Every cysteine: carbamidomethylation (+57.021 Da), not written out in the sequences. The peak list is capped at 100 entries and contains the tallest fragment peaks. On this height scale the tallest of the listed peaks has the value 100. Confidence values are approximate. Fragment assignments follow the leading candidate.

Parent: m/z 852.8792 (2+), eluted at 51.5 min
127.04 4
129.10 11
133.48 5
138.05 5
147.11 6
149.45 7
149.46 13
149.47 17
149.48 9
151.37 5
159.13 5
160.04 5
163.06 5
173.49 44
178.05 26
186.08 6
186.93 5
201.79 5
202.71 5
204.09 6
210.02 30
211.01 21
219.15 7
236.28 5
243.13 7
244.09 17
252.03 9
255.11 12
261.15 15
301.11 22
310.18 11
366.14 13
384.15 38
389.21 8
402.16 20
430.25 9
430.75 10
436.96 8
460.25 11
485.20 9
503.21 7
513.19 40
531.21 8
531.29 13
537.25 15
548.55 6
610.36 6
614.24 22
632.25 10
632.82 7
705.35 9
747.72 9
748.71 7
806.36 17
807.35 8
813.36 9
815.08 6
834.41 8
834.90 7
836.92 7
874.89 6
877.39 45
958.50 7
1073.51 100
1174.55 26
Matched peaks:
mz,ion
147.11,y1 +K
261.15,y3 +GG
389.21,y4 +Q
460.25,y5 +A
531.29,y6 +A
877.39,y9 +ACD
1073.51,y11 +PV
537.25,y11(2+)
1174.55,y12 +T
244.09,b3 +(ac)-SGG
301.11,b4 +G
402.16,b5 +T
531.21,b6 +E
632.25,b7 +T
129.10,y1-H2O
384.15,b5-H2O
513.19,b6-H2O
614.24,b7-H2O
Proposed sequence: (ac)-SGGGTETPVACDAAQGGK
Conf.: secure, 99%
Precursor error: +1.0 ppm; Bonds covered: 11 of 17; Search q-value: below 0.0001; Source protein: Biogenesis of lysosome-related organelles complex 1 subunit 5 (Bloc1s5, Q8R015); Species: Mus musculus; Measured neutral mass: 1703.744 Da; Residues whose order the peaks leave open: S1-G3, P8-V9, A10-D12

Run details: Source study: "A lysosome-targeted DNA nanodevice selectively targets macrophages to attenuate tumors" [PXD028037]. Derived from Mus musculus. The protein sample was treated with trypsin for digestion. Run on Orbitrap Fusion Lumos, fragmented with HCD.